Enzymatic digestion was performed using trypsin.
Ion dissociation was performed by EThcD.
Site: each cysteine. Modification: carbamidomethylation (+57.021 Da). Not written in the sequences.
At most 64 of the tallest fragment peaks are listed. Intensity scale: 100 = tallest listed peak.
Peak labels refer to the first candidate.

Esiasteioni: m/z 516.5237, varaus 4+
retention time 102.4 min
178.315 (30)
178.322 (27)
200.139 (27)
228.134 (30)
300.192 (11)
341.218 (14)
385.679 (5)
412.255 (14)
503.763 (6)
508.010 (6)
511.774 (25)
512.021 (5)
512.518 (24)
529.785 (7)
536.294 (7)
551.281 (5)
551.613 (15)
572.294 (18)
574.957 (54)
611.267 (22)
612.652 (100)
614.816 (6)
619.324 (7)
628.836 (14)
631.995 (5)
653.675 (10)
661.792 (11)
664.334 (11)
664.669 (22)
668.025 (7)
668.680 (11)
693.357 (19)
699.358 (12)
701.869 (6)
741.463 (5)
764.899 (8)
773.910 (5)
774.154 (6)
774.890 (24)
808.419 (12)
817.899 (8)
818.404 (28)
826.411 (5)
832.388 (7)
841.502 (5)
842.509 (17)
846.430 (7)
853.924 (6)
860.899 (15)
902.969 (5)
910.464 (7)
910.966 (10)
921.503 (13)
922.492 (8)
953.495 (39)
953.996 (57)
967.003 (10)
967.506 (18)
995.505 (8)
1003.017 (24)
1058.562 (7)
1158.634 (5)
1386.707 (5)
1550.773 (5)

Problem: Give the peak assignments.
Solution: 200.139 is a2 | 228.134 is b2 | 341.218 is b3 | 412.255 is b4 | 503.763 is z8++ | 511.774 is y8++ | 512.021 is p-H2O++++ | 529.785 is c9++ | 536.294 is z4 | 551.281 is y13+++ | 572.294 is z9++ | 574.957 is y14+++ | 612.652 is y15+++ | 628.836 is z10++ | 693.357 is z11++ | 699.358 is z5 | 764.899 is c13++ | 774.890 is z12++ | 808.419 is c7 | 817.899 is y13-NH3++ | 818.404 is z13++ | 826.411 is y13++ | 846.430 is c14++ | 853.924 is z14++ | 902.969 is c15++ | 910.464 is z15++ | 910.966 is z15++ isotope | 921.503 is c8 | 953.495 is c16++ | 953.996 is c16++ isotope | 967.003 is z16++ | 967.506 is z16++ isotope | 1058.562 is c9 | 1386.707 is z11+H

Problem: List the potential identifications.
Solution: NLLASYEIHVAHYYLTR
Reliability: confident, 99%

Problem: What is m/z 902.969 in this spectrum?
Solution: m/z 902.969 is due to c15++, that is, the first 15 residues (NLLASYEIHVAHYYL), charge 2+.